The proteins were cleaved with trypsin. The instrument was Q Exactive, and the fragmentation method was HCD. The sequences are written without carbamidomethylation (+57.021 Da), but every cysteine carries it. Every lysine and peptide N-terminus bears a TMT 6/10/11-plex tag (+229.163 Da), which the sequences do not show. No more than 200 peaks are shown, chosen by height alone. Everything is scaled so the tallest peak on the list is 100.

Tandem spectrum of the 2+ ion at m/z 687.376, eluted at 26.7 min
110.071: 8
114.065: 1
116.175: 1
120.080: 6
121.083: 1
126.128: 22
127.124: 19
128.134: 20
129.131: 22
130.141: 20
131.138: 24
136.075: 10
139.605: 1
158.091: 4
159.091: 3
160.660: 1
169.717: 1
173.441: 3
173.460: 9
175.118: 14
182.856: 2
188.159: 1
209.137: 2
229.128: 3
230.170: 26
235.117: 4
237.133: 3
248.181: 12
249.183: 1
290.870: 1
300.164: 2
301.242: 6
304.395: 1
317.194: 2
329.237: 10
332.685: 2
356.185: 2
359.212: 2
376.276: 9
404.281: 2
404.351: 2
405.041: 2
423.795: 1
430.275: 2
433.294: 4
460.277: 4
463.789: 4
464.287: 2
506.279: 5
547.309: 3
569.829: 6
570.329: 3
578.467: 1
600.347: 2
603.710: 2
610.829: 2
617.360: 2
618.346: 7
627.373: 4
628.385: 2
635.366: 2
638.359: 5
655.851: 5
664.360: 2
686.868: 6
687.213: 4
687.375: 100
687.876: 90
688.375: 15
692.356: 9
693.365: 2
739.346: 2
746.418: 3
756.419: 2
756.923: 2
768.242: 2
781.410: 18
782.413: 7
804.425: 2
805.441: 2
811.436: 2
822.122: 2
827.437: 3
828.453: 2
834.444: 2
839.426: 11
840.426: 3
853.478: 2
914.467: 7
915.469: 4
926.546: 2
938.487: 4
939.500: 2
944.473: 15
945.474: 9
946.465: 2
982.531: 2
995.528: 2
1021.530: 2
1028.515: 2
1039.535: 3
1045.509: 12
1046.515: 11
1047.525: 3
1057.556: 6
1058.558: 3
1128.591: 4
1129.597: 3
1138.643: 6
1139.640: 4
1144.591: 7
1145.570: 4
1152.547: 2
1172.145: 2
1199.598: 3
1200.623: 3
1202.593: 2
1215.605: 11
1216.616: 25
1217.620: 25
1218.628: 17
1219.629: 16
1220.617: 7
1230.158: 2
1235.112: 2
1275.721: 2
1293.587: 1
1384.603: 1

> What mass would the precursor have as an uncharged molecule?
Result 1372.737 Da; calc: (m/z − 1.00728) × 2.

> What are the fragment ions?
687.375 precursor(2+), 687.876 precursor(2+) isotope, 230.170 cleaved tag, 131.138 reporter ion, 126.128 reporter ion, 129.131 reporter ion, 128.134 reporter ion, 130.141 reporter ion, 127.124 reporter ion, 781.410 b5, 688.375 precursor(2+) 2nd isotope, 944.473 b6, 175.118 y1, 1045.509 y9, 1046.515 y9 isotope, 136.075 imm. Y, 329.237 b1, 945.474 b6 isotope, 618.346 b4, 782.413 b5 isotope, 914.467 y8, 301.242 a1, 1057.556 b7, 1128.591 b8, 915.469 y8 isotope, 158.091 y1-NH3, 460.277 b2, 229.128 y2-NH3, 827.437 y7, 1039.535 b7-H2O, 1047.525 y9 2nd isotope, 547.309 b3, 1058.558 b7 isotope, 1129.597 b8 isotope, 300.164 y3-NH3, 317.194 y3, 430.275 y4

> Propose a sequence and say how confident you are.
* VMSAYYLAAR (99%)